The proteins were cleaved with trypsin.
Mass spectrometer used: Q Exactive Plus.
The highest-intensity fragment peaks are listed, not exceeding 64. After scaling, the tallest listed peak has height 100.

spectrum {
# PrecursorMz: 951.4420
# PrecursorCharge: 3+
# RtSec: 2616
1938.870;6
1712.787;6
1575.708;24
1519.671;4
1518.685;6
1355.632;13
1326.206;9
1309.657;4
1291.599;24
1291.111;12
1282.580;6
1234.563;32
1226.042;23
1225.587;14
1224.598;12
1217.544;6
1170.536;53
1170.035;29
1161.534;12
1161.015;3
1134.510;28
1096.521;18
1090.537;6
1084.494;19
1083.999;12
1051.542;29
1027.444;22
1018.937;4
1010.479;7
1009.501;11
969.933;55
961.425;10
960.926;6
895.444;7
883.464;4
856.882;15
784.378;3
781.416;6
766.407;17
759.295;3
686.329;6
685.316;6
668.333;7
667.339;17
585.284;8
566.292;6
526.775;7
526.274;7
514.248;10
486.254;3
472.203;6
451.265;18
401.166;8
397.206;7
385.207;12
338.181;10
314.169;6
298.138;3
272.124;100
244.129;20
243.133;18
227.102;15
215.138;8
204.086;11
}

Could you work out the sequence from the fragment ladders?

In neutral form, the 3+ precursor at m/z 951.4420 has a mass of 2851.304 Da.

y-ion ladder, read starting at the C-terminus, from H2O plus a proton (19.018):
y2 338.181: +319.163 = a gap consistent with R + Y
y3 451.265: +113.084 = L/I
y4 566.292: +115.027 = D
y5 667.339: +101.047 = T
y6 766.407: +99.068 = V
y7 895.444: +129.037 = E
y8 1009.501: +114.057 = N
y9 1096.521: +87.020 = S
y10 1224.598: +128.077 = Q
y11 1355.632: +131.034 = M
y12 1518.685: +163.053 = Y
y13 1575.708: +57.023 = G
y14 1712.787: +137.079 = H
y16 1938.870: +226.083 = a gap consistent with E + P
From: last y ion; to: whole peptide (MH+); difference: 913.44 = a stretch that the mass alone does not identify

b series, reading in from the N-terminus, initial value a proton (1.007):
b(n) 272.124: +271.117 = a gap consistent with D + R
b(n) 385.207: +113.083 = L/I
b(n) 514.248: +129.041 = E
b(n) 585.284: +71.036 = A
b(n) 686.329: +101.045 = T

The complement of y 1938.870 lies 228.12 from b 686.329: a gap consistent with D + L/I, or E + V

Together the steps give <271.117>LEAT<228.12><226.083>HGYMQSNEVTDL<319.163>, with each open stretch written as its mass. Leu and Ile weigh the same, so both are written L.

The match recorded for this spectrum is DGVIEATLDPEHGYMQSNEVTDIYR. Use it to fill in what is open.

DGV accounts for the 271.117 gap (calc. 271.117).
LD accounts for the 228.12 gap (calc. 228.111).
PE accounts for the 226.083 gap (calc. 226.095).
YR accounts for the 319.163 gap (calc. 319.164).
The peptide's calculated mass is 2851.297 Da.

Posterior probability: 99%
Fragment ions: 338.181 (y2) | 451.265 (y3) | 566.292 (y4) | 667.339 (y5) | 766.407 (y6) | 895.444 (y7) | 1009.501 (y8) | 1096.521 (y9) | 1224.598 (y10) | 1355.632 (y11) | 1518.685 (y12) | 1575.708 (y13) | 1712.787 (y14) | 856.882 (y14^2) | 1938.870 (y16) | 969.933 (y16^2) | 1027.444 (y17^2) | 1083.999 (y18^2) | 1134.510 (y19^2) | 1170.035 (y20^2) | 1234.563 (y21^2) | 1291.111 (y22^2) | 272.124 (b3) | 385.207 (b4) | 514.248 (b5) | 585.284 (b6) | 686.329 (b7) | 960.926 (y16-18^2) | 961.425 (y16-17^2) | 1018.937 (y17-17^2) | 1161.015 (y20-18^2) | 1161.534 (y20-17^2) | 1226.042 (y21-17^2) | 1282.580 (y22-17^2) | 668.333 (b7-18) | 781.416 (b8-18) | 1084.494 (b20-18^2) | 244.129 (a3) | 486.254 (a5) | 215.138 (internal TL) | 227.102 (internal PE) | 243.133 (internal IE) | 314.169 (internal IEA) | 1170.536 (y20^2 isotope)